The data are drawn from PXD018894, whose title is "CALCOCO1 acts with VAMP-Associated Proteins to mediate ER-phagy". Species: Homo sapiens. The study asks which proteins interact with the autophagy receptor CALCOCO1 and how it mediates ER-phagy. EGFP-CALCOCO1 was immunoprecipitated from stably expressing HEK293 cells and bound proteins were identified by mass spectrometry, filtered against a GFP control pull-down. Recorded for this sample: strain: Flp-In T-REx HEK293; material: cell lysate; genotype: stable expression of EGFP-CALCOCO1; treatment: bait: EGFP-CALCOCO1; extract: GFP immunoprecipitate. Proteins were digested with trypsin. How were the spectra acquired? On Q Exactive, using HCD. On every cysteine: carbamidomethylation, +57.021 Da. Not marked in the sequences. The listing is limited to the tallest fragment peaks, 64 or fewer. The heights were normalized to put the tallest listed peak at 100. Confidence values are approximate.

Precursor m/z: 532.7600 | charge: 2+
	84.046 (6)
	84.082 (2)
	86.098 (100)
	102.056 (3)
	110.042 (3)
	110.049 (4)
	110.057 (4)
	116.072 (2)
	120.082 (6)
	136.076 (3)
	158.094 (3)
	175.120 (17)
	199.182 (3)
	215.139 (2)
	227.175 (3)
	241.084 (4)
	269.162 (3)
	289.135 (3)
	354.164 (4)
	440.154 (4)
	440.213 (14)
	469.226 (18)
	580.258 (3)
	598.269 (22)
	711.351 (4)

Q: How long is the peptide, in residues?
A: 8 residues.

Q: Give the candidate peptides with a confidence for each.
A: (-17.03)-QELLEYMR (confident)

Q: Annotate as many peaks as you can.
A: 175.120 is y1; 469.226 is y3; 598.269 is y4; 711.351 is y5; 241.084 is b2; 354.164 is b3; 158.094 is y1-NH3; 289.135 is y2-NH3; 580.258 is y4-H2O; 84.046 is a1; 199.182 is LL-CO internal; 227.175 is LL internal; 86.098 is Imm-L/I; 102.056 is Imm-E; 136.076 is Imm-Y

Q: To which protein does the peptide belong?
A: Calcium-binding and coiled-coil domain-containing protein 1 (CALCOCO1, Q9P1Z2), residues 494 to 501.

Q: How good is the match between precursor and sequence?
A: Against the calculated m/z of 532.7577, the error is +4.3 ppm.

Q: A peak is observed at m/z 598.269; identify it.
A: The peak at m/z 598.269 is the ion y4, which here means the last 4 residues (EYMR), charge 1+.

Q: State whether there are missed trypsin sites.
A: None were missed.